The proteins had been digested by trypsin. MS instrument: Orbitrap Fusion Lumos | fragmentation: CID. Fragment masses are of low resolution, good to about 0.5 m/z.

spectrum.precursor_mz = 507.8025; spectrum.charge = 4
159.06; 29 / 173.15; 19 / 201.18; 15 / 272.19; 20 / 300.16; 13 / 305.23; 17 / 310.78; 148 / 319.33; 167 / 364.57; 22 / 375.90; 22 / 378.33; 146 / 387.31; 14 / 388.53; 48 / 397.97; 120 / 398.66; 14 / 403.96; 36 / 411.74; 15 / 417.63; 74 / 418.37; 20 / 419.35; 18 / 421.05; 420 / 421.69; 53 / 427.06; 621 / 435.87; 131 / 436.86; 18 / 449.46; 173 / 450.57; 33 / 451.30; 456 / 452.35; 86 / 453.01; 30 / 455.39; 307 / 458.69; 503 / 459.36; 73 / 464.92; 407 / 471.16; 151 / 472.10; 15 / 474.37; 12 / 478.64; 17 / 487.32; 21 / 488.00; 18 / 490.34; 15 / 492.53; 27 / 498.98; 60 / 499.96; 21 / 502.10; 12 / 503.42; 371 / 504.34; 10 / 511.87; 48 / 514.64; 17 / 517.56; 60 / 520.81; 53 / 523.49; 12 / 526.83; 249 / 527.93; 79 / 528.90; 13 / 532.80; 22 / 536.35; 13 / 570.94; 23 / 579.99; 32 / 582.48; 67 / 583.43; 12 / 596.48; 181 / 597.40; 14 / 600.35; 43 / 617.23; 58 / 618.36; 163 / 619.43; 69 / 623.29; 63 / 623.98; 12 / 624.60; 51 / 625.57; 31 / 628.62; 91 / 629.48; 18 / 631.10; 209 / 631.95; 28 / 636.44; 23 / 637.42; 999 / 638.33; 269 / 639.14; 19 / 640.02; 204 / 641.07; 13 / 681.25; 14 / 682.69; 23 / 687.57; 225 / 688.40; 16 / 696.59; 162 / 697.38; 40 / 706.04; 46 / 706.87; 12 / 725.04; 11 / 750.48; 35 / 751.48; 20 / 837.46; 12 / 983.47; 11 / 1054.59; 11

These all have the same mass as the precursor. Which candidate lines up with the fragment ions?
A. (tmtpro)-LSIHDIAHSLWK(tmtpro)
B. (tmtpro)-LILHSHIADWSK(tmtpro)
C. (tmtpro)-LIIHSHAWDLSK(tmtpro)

Final answer: A, (tmtpro)-LSIHDIAHSLWK(tmtpro). The b and y ions that match come to 28 for A, 10 for B and 10 for C.

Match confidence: confident, 99%
Peak assignments: y2 = 637.42, b9+++ = 427.06, y1 = 451.30, b10+++ = 464.92, parent-H2O++++ = 503.42, y2 isotope = 638.33, b11+++ = 526.83, b10-H2O++ = 687.57, b9-H2O++ = 631.10, b9++ = 640.02, b8++ = 596.48, y2++ = 319.33, b3 = 618.36, b10++ = 696.59, y9+++ = 471.16, b4++ = 378.33, b5++ = 435.87, b8+++ = 397.97, y8-H2O++ = 628.62, y1 isotope = 452.35, y9++ = 706.04, b3-H2O = 600.35, y3 = 750.48, y7++ = 579.99, Imm-W = 159.06, b6++ = 492.53, y3++ = 375.90, b2-H2O = 487.32, b1 = 418.37, y3 isotope = 751.48